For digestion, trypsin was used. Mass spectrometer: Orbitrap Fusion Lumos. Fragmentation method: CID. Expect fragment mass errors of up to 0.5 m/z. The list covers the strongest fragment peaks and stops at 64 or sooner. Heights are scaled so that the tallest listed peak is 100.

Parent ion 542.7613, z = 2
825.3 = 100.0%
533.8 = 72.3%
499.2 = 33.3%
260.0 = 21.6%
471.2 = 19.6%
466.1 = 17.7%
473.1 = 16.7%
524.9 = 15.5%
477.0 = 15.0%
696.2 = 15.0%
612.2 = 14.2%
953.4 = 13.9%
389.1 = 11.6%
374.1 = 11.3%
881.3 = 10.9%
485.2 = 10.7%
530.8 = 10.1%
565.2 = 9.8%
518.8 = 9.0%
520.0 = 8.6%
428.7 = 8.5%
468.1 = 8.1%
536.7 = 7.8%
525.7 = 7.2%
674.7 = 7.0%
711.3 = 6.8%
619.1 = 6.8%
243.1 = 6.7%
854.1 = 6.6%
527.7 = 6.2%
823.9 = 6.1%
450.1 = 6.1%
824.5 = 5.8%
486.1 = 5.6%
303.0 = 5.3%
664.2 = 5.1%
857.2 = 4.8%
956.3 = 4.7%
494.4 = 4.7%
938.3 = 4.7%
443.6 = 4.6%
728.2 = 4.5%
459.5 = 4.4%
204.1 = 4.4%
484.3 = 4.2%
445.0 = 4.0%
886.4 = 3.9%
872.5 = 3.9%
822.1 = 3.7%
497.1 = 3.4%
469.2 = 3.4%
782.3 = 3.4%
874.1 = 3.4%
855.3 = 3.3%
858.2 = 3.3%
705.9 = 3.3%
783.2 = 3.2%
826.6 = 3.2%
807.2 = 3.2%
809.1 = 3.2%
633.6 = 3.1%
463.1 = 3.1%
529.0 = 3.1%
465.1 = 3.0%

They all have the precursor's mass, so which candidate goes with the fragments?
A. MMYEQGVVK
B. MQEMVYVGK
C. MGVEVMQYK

Best fit: B

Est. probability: 0.99
Assignments: 204.1 y2, 303.0 y3, 466.1 y4, 565.2 y5, 696.2 y6, 825.3 y7, 953.4 y8, 477.0 y8++, 260.0 b2, 389.1 b3, 520.0 b4, 619.1 b5, 782.3 b6, 881.3 b7, 938.3 b8, 243.1 b2-NH3, 533.8 precursor-H2O++